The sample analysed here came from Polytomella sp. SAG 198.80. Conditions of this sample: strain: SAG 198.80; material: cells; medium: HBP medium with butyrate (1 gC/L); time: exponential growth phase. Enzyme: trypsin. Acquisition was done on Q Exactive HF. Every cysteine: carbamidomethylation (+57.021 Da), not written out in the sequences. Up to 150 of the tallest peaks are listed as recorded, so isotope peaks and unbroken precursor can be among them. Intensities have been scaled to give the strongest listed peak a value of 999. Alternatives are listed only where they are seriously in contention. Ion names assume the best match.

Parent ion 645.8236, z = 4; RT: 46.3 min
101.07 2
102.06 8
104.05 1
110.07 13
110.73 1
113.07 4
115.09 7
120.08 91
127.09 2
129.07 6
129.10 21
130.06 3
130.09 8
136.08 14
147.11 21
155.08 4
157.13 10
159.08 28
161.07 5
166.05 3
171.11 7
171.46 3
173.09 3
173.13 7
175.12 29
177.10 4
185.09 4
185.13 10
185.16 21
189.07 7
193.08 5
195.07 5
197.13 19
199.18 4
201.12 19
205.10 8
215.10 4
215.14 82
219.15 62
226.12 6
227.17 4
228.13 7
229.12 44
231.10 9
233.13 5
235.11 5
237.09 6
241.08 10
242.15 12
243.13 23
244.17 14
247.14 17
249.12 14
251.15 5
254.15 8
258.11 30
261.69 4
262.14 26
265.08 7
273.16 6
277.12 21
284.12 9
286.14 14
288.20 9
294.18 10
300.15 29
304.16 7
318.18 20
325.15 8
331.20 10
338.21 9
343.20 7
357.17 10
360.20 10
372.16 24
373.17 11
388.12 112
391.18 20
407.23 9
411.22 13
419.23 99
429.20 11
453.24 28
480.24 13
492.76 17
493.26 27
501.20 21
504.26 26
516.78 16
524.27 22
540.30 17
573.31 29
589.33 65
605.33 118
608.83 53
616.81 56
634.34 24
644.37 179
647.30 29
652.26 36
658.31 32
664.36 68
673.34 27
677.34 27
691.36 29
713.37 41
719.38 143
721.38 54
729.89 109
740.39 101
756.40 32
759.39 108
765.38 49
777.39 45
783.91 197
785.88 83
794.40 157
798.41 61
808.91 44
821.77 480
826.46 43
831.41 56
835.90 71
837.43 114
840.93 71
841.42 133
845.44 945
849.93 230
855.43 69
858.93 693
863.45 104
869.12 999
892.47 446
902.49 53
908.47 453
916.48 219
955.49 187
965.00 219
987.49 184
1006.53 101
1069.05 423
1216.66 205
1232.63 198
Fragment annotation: 147.11 y1, 262.14 y2, 391.18 y3, 504.26 y4, 902.49 y7, 573.31 y9(2+), 1216.66 y10, 608.83 y10(2+), 729.89 y12(2+), 794.40 y13(2+), 858.93 y14(2+), 908.47 y15(2+), 965.00 y16(2+), 247.14 b2, 652.26 b5, 129.10 y1-H2O, 130.09 y1-NH3, 373.17 y3-H2O, 721.38 y12-NH3(2+), 849.93 y14-H2O(2+), 219.15 a2, 360.20 int M[Oxidation]LV, 102.06 imm E, 104.05 imm M, 120.08 imm F
Possible peptides: {"VFEEM[Oxidation]LVEEEIAKDRELLEDK": "confident"}
Modified residues: oxidation on M5
Formula: C112H182N26O41S
Calculated mass: 2579.2677 Da
Share of listed intensity explained: 26%
Bonds covered: 13 of 20
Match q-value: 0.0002
Neutral mass: 2579.265 Da
Residues whose order the peaks leave open: V1-F2, E3-M5, E10-I11, K13-D14, R15-L17